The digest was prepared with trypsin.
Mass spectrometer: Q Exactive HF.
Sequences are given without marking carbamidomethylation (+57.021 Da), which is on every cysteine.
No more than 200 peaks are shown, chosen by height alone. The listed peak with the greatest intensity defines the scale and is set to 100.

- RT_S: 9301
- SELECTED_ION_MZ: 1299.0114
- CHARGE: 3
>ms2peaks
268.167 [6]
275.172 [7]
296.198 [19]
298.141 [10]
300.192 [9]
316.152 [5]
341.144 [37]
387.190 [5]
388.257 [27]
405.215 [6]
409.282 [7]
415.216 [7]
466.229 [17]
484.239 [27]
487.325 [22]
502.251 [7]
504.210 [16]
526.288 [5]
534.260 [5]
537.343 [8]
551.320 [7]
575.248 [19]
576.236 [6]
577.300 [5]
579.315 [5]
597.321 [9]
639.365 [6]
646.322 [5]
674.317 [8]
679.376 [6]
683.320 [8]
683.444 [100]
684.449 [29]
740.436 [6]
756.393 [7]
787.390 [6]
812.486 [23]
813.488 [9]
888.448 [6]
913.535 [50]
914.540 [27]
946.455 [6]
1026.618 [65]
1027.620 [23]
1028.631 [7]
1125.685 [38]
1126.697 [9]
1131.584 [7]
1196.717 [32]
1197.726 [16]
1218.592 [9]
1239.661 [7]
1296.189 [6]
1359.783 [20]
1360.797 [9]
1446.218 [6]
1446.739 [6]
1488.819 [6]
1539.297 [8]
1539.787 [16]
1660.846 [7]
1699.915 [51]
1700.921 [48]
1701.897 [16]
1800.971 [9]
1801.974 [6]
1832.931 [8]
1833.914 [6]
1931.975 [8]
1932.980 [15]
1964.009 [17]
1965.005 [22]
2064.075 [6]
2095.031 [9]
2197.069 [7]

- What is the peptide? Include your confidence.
  SVIDSIADYLDGDLNKIVYTPNEYAVLTEPVVLQK [confident]

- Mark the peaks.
  275.172 y2; 296.198 int. PVV; 298.141 int. IDS-H2O; 300.192 b3; 316.152 int. IDS; 341.144 int. PNE; 387.190 int. DSIA; 388.257 y3; 409.282 int. PVVL; 415.216 b4; 484.239 b5-H2O; 487.325 y4; 502.251 b5; 504.210 int. PNEY; 537.343 int. PVVLQ; 575.248 int. PNEYA; 597.321 b6-H2O; 674.317 int. PNEYAV; 683.444 y6; 684.449 y6 13C; 812.486 y7; 813.488 y7 13C; 913.535 y8; 914.540 y8 13C; 946.455 b9-H2O; 1026.618 y9; 1027.620 y9 13C; 1028.631 y9 13C2; 1125.685 y10; 1126.697 y10 13C; 1196.717 y11; 1197.726 y11 13C; 1359.783 y12; 1360.797 y12 13C; 1488.819 y13; 1539.297 y27-NH3^2; 1539.787 y27-NH3^2 13C; 1699.915 y15; 1700.921 y15 13C; 1800.971 y16; 1801.974 y16 13C; 1832.931 b17; 1931.975 b18; 1932.980 b18 13C; 1964.009 y17; 1965.005 y17 13C; 2095.031 b19

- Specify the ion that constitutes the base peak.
  Peak at m/z 683.444, assigned y6: the last 6 residues (PVVLQK), charge 1+.

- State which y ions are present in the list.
  y2, y3, y4, y6, y7, y8, y9, y10, y11, y12, y13, y15, y16 and y17.

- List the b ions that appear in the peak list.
  b3, b4, b5, b17, b18 and b19.